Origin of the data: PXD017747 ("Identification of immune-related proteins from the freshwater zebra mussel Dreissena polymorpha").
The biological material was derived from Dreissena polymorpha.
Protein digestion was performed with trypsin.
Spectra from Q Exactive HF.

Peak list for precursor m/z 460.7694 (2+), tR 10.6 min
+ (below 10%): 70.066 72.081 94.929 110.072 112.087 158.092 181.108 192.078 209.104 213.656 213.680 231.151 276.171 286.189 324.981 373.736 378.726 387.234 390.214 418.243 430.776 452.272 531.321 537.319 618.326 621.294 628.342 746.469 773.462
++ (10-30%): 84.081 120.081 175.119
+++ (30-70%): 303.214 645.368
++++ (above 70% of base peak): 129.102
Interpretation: FKNLDKR
Confidence: high, 99%
Elemental formula: C41H69N13O11 | Precursor mass error: +0.3 ppm | Share of listed intensity explained: 57% | Species: Dreissena polymorpha | Order not fixed by the main ion series: none
Matched peaks:
84.081  imm K-NH3
112.087  imm R-NH3
120.081  imm F
158.092  y1-NH3
175.119  y1
276.171  b2
286.189  y2-NH3
303.214  y2
387.234  y6^2
390.214  b3
418.243  y3
531.321  y4
618.326  b5
628.342  y5-NH3
645.368  y5
773.462  y6